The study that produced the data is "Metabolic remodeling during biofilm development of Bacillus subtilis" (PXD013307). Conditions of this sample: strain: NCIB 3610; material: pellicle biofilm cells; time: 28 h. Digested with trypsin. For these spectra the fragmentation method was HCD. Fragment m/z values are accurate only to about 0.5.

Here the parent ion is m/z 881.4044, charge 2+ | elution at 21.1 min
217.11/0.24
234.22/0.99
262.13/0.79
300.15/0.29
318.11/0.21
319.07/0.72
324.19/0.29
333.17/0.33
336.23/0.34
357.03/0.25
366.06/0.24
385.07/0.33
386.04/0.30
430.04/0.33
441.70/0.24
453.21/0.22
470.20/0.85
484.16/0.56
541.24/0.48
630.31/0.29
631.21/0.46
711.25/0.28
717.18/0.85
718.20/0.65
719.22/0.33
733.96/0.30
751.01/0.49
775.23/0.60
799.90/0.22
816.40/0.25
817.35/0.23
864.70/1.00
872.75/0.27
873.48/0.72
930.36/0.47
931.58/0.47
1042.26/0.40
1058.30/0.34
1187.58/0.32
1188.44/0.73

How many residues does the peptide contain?
It has 16 residues.

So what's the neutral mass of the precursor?
Taking the proton mass 1.00728 off the m/z and then multiplying by 2 gives 1760.794 Da.

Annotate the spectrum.
| m/z | ion |
|---|---|
| 217.11 | y2-NH3 |
| 234.22 | y2 |
| 262.13 | b2 |
| 319.07 | b3 |
| 333.17 | y3 |
| 430.04 | b4-NH3 |
| 453.21 | y4-NH3 |
| 470.20 | y4 |
| 630.31 | y5 |
| 717.18 | y6 |
| 751.01 | y14++ |
| 816.40 | y7 |
| 930.36 | y8 |
| 1058.30 | y9 |
| 1187.58 | y10 |

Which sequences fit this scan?
1. FNGQGAEQNVSC(cam)HVSK (99%)

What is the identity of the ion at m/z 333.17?
m/z 333.17 is due to y3, that is, the last 3 residues (VSK), charge 1+.

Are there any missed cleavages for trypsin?
Missed cleavages: none.